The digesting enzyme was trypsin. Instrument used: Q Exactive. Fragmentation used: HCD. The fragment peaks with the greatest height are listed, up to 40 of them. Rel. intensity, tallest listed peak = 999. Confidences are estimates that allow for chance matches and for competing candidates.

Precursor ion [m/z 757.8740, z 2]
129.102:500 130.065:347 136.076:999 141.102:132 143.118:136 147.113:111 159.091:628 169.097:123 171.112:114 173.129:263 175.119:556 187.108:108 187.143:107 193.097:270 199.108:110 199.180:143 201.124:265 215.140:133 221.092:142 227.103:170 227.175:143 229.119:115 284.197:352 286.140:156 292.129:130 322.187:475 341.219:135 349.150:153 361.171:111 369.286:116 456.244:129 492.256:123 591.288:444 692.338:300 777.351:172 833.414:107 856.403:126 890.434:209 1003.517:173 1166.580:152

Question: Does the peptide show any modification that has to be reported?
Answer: Yes, the peptide carries carbamidomethylation on E7.

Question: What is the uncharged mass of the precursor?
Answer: 1513.733 Da, from (m/z − 1.00728) × 2.

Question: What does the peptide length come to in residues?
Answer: 12 amino acid residues.

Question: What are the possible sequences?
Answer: GYQYLLE(cam)PGDFR
Certainty: 90%

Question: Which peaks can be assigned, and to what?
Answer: immonium Y = 136.08, y1 = 175.12, a2 = 193.10, internal-LL-CO = 199.18, b2 = 221.09, internal-LL = 227.18, internal-YQ = 292.13, y2 = 322.19, b3 = 349.15, y5 = 591.29, y6 = 777.35, y7 = 890.43, y8 = 1003.52, y9 = 1166.58